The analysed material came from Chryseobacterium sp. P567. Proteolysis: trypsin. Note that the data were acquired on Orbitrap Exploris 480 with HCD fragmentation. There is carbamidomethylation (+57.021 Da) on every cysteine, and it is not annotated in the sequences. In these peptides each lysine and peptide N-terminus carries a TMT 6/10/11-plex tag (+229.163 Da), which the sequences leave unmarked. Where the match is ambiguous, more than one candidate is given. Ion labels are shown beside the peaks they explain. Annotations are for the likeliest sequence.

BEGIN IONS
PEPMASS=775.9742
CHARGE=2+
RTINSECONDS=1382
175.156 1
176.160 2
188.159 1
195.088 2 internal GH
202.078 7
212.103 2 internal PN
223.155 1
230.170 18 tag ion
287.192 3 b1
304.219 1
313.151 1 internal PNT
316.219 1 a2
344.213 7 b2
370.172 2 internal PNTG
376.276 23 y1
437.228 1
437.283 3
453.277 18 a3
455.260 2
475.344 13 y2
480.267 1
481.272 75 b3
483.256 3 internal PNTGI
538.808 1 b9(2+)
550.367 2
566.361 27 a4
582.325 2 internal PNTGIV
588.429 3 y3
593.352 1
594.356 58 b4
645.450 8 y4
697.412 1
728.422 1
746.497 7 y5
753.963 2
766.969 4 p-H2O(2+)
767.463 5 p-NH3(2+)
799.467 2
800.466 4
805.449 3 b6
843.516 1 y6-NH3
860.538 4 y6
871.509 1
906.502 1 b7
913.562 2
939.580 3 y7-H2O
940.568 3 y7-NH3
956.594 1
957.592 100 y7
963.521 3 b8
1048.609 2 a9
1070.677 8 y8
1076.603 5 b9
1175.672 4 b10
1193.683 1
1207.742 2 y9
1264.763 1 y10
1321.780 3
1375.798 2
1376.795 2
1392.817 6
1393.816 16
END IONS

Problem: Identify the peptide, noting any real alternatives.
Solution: {"GGHIPNTGIVK": "very strong, 99%"}

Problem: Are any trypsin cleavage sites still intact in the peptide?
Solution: Zero.

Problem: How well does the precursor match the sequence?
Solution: Taking 775.9746 as the calculated m/z, the error equals -0.5 ppm.

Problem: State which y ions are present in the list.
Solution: y1, y2, y3, y4, y5, y6, y7, y8, y9 and y10.